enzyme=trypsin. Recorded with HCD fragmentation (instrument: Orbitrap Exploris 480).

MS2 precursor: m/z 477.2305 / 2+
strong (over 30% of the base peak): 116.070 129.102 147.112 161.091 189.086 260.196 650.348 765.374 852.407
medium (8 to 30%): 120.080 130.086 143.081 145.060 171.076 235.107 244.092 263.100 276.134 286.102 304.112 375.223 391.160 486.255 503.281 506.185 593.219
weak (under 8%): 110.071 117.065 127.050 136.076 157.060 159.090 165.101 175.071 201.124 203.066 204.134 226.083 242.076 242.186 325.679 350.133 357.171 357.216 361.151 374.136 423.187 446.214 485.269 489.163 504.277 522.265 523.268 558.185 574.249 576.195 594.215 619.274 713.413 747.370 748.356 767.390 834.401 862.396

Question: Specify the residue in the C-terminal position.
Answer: The residue is lysine (K).

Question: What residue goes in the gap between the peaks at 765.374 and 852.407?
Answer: The spacing comes out at 87.033. That corresponds to serine (S), residue mass 87.032.

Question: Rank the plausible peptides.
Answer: TSDFQDLK
Match confidence: 99%

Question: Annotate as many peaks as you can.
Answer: a2 at 161.091 | y6 at 765.374 | y2 at 260.196 | y7 at 852.407 | y5 at 650.348 | b2 at 189.086 | y1 at 147.112 | y1-H2O at 129.102 | y3 at 375.223 | internal DFQ at 391.160 | imm. F at 120.080 | internal DFQD at 506.185 | internal QD at 244.092 | y4 at 503.281 | y1-NH3 at 130.086 | internal DF-CO at 235.107 | b3-H2O at 286.102 | y4-NH3 at 486.255 | b2-H2O at 171.076 | internal FQ at 276.134 | b3 at 304.112 | internal DF at 263.100 | internal SD at 203.066 | y4-H2O at 485.269 | y7-H2O at 834.401 | y2-H2O at 242.186 | internal SD-CO at 175.071 | y3-H2O at 357.216 | y6-NH3 at 748.356 | y5²⁺ at 325.679 | internal SDF at 350.133 | y6-H2O at 747.370

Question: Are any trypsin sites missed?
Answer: None present.

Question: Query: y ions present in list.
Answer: y1, y2, y3, y4, y5, y6 and y7.

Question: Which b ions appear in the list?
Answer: b2 and b3.

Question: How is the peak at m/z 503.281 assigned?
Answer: The annotation at m/z 503.281 is y4, which stands for the last 4 residues (QDLK), charge 1+.